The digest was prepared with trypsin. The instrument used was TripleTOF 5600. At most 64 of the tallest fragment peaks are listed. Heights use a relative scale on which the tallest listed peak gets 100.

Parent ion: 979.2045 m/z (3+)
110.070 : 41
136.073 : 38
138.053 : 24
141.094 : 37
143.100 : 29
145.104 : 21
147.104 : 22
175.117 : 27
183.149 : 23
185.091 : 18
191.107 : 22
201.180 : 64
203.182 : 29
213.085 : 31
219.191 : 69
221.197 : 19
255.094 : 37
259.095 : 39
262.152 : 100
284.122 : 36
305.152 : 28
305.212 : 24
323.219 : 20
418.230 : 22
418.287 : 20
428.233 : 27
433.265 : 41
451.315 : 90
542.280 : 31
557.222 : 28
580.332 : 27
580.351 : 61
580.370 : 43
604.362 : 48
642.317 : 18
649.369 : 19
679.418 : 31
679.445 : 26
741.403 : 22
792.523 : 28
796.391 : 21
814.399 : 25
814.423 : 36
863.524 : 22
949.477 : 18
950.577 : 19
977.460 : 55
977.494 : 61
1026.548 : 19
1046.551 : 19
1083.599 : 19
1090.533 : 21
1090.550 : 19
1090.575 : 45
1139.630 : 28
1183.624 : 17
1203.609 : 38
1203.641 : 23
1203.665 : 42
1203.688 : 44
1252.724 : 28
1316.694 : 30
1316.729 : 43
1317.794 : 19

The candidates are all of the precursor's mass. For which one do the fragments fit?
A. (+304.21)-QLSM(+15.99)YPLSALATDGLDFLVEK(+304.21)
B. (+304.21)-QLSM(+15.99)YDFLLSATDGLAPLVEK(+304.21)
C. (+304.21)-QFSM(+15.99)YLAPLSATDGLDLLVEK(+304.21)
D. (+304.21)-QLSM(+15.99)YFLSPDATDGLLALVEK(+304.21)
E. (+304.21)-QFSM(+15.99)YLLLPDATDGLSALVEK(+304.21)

(+304.21)-QFSM(+15.99)YLLLPDATDGLSALVEK(+304.21), labeled E. Looking at matched b and y ions, we get 5 for A, 5 for B, 9 for C, 7 for D and 12 for E.

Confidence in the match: 0.99
Fragment annotation:
136.073,Y immonium
284.122,internal PDA
305.212,cleaved tag
433.265,b1+
451.315,y1+
580.332,b2+
580.370,y2+
649.369,b3-H2O+
679.418,y3+
792.523,y4+
796.391,b4-H2O+
814.399,b4+
950.577,y6+
977.460,b5+
1026.548,b6-CH4SO+
1090.550,b6+
1139.630,b7-CH4SO+
1203.641,b7+
1252.724,b8-CH4SO+
1316.729,b8+